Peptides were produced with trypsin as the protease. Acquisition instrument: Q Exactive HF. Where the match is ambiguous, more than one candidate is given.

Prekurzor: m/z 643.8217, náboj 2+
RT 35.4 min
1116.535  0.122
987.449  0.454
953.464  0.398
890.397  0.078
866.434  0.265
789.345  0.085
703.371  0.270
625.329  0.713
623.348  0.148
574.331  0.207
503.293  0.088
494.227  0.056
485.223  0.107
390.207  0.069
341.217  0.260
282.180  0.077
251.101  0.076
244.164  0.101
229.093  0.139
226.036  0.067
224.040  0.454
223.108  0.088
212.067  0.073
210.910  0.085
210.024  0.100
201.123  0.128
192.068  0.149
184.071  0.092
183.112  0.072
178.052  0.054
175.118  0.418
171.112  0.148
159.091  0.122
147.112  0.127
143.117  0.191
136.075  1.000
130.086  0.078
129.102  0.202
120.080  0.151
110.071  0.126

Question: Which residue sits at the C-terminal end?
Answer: The residue is arginine (R).

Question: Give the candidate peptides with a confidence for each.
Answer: {"GLYSYEALQSR": "99%"}

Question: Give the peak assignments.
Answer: 136.075 is imm(Y) | 175.118 is y1 | 953.464 is y8 | 703.371 is y6 | 866.434 is y7 | 574.331 is y5 | 143.117 is a2 | 171.112 is b2 | 1116.535 is y9 | 503.293 is y4 | 223.108 is int(YS-CO) | 251.101 is int(YS) | 390.207 is y3

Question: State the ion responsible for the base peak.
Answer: It is imm(Y) at m/z 136.075: the immonium ion of tyrosine.